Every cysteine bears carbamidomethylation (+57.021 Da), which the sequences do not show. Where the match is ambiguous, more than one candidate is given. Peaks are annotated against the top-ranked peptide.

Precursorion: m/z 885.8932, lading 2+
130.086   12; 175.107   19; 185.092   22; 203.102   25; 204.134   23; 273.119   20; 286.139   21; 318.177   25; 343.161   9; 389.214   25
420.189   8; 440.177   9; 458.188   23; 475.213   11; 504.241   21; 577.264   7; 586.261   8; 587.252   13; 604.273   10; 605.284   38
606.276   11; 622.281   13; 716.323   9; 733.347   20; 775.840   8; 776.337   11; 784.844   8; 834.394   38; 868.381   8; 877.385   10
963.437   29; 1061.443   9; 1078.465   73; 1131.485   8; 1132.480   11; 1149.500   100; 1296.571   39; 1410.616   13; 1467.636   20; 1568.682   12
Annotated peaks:
204.134	y2
318.177	y3
389.214	y4
504.241	y5
605.284	y6
733.347	y7
834.394	y8
963.437	y9
1078.465	y10
1149.500	y11
1296.571	y12
1410.616	y13
1467.636	y14
1568.682	y15
784.844	y15++
203.102	b2
475.213	b5
622.281	b6
130.086	y1-NH3
716.323	y7-NH3
1061.443	y10-NH3
1131.485	y11-H2O
1132.480	y11-NH3
775.840	y15-H2O++
776.337	y15-NH3++
185.092	b2-H2O
286.139	b3-H2O
343.161	b4-H2O
458.188	b5-NH3
604.273	b6-H2O
175.107	a2
877.385	prec-NH3++
273.119	int. TGN
420.189	int. TGNF
Matches:
1. TTTGNFADETQTDANGK (0.99)
Mods: none; Elemental formula: C71H111N21O32; Calculated mass: 1769.7704 Da; Intensity explained: 93%; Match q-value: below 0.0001; Order not shown by the fragments: G16-K17

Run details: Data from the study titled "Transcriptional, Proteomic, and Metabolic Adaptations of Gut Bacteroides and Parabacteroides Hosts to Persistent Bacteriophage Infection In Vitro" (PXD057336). The enzyme used for digestion was trypsin. Fragmentation: HCD; instrument: Orbitrap Exploris 480.